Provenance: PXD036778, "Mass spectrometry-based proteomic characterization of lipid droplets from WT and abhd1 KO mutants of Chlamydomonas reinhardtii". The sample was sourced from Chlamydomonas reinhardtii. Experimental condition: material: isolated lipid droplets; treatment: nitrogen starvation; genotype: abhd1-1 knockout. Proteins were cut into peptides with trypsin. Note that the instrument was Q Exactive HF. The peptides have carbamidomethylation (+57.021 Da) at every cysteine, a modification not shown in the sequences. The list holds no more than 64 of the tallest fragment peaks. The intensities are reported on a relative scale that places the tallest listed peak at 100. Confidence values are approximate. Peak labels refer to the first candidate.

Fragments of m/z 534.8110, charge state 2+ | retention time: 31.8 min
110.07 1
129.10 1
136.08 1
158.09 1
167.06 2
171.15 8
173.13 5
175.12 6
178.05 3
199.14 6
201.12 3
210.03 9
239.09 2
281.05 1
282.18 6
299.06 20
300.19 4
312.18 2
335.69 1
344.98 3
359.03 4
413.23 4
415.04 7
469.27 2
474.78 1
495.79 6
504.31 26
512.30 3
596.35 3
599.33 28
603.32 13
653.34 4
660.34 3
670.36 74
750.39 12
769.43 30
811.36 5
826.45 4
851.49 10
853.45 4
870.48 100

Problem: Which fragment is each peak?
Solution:
mz,ion
175.12,y1
312.18,y2
413.23,y3
512.30,y4
599.33,y5
670.36,y6
335.69,y6++
769.43,y7
870.48,y8
199.14,b2
300.19,b3
158.09,y1-NH3
653.34,y6-NH3
853.45,y8-NH3
282.18,b3-H2O
171.15,a2
173.13,int. VT-CO
201.12,int. VT
110.07,imm H

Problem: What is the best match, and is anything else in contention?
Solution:
#1 VVTVASVTHR | 99%

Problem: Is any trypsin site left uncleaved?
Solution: No missed sites.

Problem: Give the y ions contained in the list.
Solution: y1, y2, y3, y4, y5, y6, y7 and y8.

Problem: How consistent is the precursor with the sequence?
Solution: m/z calculated: 534.8116. Resulting error: -1.2 ppm.

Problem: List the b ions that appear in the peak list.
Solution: b2 and b3.